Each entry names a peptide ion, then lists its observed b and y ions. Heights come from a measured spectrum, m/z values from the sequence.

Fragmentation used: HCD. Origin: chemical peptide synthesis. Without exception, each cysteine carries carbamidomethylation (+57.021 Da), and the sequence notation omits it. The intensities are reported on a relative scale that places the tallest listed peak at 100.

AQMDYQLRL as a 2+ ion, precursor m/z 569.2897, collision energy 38
132.1019 1 "y1"
200.1030 55 "b2"
288.2030 14 "y2"
331.1435 1 "b3"
346.7081 1 "y5^2+"
401.2871 14 "y3"
446.1704 1 "b4"
529.3456 19 "y4"
692.4090 78 "y5"
807.4359 55 "y6"
938.4764 100 "y7"
1066.5350 1 "y8"

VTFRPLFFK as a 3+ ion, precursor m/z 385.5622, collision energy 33
147.1128 100 "y1"
201.1234 14 "b2"
221.1284 27 "y3^2+"
252.6501 1 "b4^2+"
294.1812 82 "y2"
326.1969 1 "y5^2+"
404.2474 4 "y6^2+"
441.2496 19 "y3"
477.7816 32 "y7^2+"
504.2929 2 "b4"
528.3055 51 "y8^2+"
554.3337 3 "y4"
651.3865 17 "y5"
714.4297 2 "b6"
807.4875 7 "y6"
861.4981 1 "b7"
954.5560 3 "y7"

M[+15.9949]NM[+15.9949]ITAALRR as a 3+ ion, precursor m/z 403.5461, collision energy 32
175.1190 33 "y1"
222.6557 1 "y3^2+"
258.1743 5 "y4^2+"
262.0856 10 "b2"
293.6928 23 "y5^2+"
344.2166 100 "y6^2+"
400.7587 88 "y7^2+"
409.1210 2 "b3"
444.3041 3 "y3"
474.2764 17 "y8^2+"
515.3412 5 "y4"
531.2979 10 "y9^2+"
586.3784 5 "y5"
687.4260 7 "y6"
800.5101 1 "y7"